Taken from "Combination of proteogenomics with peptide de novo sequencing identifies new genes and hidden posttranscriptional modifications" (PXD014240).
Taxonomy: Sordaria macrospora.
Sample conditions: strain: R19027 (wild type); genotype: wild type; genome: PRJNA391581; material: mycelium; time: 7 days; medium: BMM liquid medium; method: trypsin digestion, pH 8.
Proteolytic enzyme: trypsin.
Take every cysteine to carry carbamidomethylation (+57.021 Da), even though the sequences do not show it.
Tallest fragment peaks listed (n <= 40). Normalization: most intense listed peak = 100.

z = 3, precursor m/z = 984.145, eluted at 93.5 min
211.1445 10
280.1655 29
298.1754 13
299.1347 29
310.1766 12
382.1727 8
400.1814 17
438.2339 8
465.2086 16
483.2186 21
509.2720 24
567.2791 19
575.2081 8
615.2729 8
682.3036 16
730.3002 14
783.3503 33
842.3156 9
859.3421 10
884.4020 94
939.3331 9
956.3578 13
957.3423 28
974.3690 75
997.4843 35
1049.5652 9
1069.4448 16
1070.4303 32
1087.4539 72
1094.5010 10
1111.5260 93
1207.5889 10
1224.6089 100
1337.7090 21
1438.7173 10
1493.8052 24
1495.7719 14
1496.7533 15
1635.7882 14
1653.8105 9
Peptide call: [Delta:H(2)C(2)]-TGNTTNDEDLPISAGTILNITTDEQYK (0.85); alternatively something else (0.15)
Intensity explained: 84%
From protein: Pyruvate kinase (SMACR_04927, A0A8S8ZME6)
Protein's organism: Sordaria macrospora
Precursor neutral mass: 2949.413 Da
Order taken from the database: T1-N3, T5-N6, P11-A14, G15-I17, Y26-K27
Peak assignments:
211.1445 10 internal LP
280.1655 29 internal PIS-H2O
298.1754 13 internal PIS
299.1347 29 b3
310.1766 12 y2
382.1727 8 b4-H2O
400.1814 17 b4
438.2339 8 y3
465.2086 16 ?
483.2186 21 b5-H2O
509.2720 24 ?
567.2791 19 y4
575.2081 8 ?
615.2729 8 b6
682.3036 16 y5
730.3002 14 b7
783.3503 33 y6
842.3156 9 b8-NH3
859.3421 10 b8
884.4020 94 y7
939.3331 9 ?
956.3578 13 b9-H2O
957.3423 28 b9-NH3
974.3690 75 b9
997.4843 35 y8
1049.5652 9 ?
1069.4448 16 b10-H2O
1070.4303 32 b10-NH3
1087.4539 72 b10
1094.5010 10 y9-NH3
1111.5260 93 y9
1207.5889 10 y10-NH3
1224.6089 100 y10
1337.7090 21 ?
1438.7173 10 ?
1493.8052 24 ?
1495.7719 14 y13
1496.7533 15 ?
1635.7882 14 ?
1653.8105 9 ?